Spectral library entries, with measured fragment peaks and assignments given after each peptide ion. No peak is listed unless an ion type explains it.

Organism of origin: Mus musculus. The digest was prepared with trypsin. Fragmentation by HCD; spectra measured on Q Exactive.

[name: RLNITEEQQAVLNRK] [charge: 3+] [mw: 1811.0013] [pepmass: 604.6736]
129.102 <82>[y1-18]  147.112 <61>[y1]  231.097 <61>[int TE]  240.098 <208>[int EQ-18]  241.081 <76>[int EE-18]  257.124 <68>[int QQ]  258.107 <122>[int EQ]  259.090 <69>[int EE]  290.682 <150>[b5-18^2]  299.686 <55>[b5^2]
315.209 <118>[y5^2]  350.726 <108>[y6^2]  355.204 <84>[b6-18^2]  384.235 <163>[b3]  417.256 <203>[y3]  428.729 <119>[b7^2]  469.325 <141>[a4]  492.758 <80>[b8^2]  497.319 <458>[b4]  530.340 <698>[y4]
556.787 <151>[b9^2]  580.358 <116>[b5-18]  592.307 <157>[b10^2]  598.366 <411>[b5]  599.001 <228>[precursor-17^3]  612.382 <51>[y5-17]  629.409 <762>[y5]  683.413 <107>[y6-17]  699.413 <60>[a6]  700.445 <999>[y6]
727.409 <942>[b6]  811.478 <186>[y7-17]  828.502 <519>[y7]  856.451 <719>[b7]  939.534 <95>[y8-17]  984.510 <430>[b8]  1112.570 <88>[b9]  1166.576 <71>[b10-17]
Confidence: 99%